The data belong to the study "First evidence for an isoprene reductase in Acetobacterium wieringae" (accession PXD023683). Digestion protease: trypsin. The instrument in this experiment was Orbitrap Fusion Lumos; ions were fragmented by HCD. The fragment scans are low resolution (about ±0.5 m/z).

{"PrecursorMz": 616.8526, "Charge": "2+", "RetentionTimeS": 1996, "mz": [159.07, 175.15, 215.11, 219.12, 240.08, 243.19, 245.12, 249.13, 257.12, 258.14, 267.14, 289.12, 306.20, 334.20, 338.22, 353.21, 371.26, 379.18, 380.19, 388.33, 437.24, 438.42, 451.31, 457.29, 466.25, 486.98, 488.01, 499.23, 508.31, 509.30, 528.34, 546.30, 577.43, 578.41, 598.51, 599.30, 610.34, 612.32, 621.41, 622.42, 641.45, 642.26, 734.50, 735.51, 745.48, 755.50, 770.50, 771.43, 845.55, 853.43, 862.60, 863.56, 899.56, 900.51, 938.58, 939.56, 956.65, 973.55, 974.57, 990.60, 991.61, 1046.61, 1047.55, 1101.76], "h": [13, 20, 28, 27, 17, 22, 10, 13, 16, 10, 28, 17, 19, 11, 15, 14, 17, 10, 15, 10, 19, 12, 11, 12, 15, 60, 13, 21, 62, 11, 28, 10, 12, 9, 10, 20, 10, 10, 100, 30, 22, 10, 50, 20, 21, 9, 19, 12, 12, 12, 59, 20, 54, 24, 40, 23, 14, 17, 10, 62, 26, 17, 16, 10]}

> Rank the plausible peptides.
LEQQILAVYR
Confidence: near certain, 99%
Also possible: none in contention

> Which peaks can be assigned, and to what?
* 175.15 = y1
* 338.22 = y2
* 437.24 = y3
* 508.31 = y4
* 621.41 = y5
* 734.50 = y6
* 862.60 = y7
* 990.60 = y8
* 243.19 = b2
* 371.26 = b3
* 499.23 = b4
* 612.32 = b5
* 845.55 = y7-NH3
* 973.55 = y8-NH3
* 353.21 = b3-H2O
* 215.11 = a2
* 509.30 = y4 isotope
* 622.42 = y5 isotope
* 735.51 = y6 isotope
* 863.56 = y7 isotope
* 974.57 = y8-NH3 isotope
* 991.61 = y8 isotope